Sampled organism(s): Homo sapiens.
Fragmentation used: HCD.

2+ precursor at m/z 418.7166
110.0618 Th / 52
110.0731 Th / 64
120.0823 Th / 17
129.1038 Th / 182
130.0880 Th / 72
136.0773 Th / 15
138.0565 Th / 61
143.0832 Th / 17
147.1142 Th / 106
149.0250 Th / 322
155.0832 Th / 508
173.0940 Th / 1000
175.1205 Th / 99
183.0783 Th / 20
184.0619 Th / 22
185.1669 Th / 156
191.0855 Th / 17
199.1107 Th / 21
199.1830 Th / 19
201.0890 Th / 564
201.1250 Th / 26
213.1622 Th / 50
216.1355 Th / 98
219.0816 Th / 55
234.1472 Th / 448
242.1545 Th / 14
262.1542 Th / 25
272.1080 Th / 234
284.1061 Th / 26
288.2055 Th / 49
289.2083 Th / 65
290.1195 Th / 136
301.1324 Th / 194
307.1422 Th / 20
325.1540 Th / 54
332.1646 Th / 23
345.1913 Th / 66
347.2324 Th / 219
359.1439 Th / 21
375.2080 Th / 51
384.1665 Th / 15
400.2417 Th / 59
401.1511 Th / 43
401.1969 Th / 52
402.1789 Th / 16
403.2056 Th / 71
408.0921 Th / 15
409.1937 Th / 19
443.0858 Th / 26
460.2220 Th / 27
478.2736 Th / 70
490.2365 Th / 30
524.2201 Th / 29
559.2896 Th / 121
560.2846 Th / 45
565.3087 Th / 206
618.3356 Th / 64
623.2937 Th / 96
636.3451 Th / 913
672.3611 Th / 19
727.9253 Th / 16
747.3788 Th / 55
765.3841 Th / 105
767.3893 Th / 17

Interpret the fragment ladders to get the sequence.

At charge 2+, a precursor m/z of 418.7166 gives a neutral mass of 835.419 Da.

y ions in order from the C-terminus, measured from water plus a proton (19.018):
y1 147.1142: +128.0964 = K
y2 234.1472: +87.0330 = S
y3 347.2324: +113.0852 = L/I
y4 478.2736: +131.0412 = M
y5 565.3087: +87.0351 = S
y6 636.3451: +71.0364 = A
y7 765.3841: +129.0390 = E
The gap from the last y ion to the whole peptide (MH+) is 71.04, which corresponds to A

It matches AEASMISK, which is 835.411 Da by calculation. The masses do not tell L from I, so that choice is not read from the ladders.

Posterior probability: 99%
Interpreted peaks: 129.1038 is y1-H2O, 130.0880 is y1-NH3, 147.1142 is y1, 173.0940 is a2, 183.0783 is b2-H2O, 191.0855 is internal SM-CO, 201.0890 is b2, 201.1250 is internal IS, 216.1355 is y2-H2O, 219.0816 is internal SM, 234.1472 is y2, 272.1080 is internal ASM-H2O, 290.1195 is internal ASM, 332.1646 is internal SMI, 347.2324 is y3, 403.2056 is internal ASMI, 478.2736 is y4, 565.3087 is y5, 618.3356 is y6-H2O, 636.3451 is y6, 747.3788 is y7-H2O, 765.3841 is y7